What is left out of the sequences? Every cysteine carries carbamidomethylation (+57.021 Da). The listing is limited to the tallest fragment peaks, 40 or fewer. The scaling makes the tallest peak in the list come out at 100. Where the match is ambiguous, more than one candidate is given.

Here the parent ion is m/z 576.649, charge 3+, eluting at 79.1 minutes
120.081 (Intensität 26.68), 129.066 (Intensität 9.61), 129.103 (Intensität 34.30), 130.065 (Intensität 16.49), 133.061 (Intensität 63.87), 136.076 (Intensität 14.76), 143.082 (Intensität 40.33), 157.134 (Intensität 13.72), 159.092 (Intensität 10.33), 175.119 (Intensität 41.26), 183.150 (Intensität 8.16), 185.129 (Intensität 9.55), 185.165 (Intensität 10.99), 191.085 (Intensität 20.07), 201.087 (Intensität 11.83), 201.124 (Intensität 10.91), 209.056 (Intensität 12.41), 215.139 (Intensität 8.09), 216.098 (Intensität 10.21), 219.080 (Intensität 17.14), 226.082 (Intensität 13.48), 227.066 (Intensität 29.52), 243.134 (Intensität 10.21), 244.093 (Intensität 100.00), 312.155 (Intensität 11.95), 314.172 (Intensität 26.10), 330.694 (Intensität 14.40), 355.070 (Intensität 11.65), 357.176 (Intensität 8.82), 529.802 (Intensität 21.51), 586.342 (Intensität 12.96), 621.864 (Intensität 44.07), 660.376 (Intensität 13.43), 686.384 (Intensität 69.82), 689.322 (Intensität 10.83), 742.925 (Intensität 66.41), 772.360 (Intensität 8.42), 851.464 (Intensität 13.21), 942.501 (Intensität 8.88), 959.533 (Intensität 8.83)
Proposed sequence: DQIEAIVLADETVRR
Confidence: 99%
Formula: C73H126N22O26
Matched intensity: 62%
Cleavages seen: 8 of 14
From protein: Leucine--tRNA ligase (leuS, A1B5Q5)
Residues: 808-822
Measured neutral mass: 1726.925 Da
Identified fragments:
157.13 → internal AI-CO
175.12 → y1
185.13 → internal AI
201.09 → internal EA
201.12 → internal TV
215.14 → internal IE-CO
216.10 → a2
226.08 → b2-H2O
227.07 → b2-NH3
243.13 → internal IE
244.09 → b2
314.17 → internal IEA
330.69 → y5++
357.18 → b3
529.80 → y9++
586.34 → y10++
621.86 → y11++
660.38 → y5
686.38 → y12++
742.93 → y13++
942.50 → y8-NH3
959.53 → y8

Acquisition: Organism(s): Paracoccus denitrificans PD1222. Sample details: strain: PD1222; material: cells; time: mid-exponential phase; extract: SDS lysate, tryptic peptides (SP3). Protease used: trypsin. The measurements were made on Q Exactive.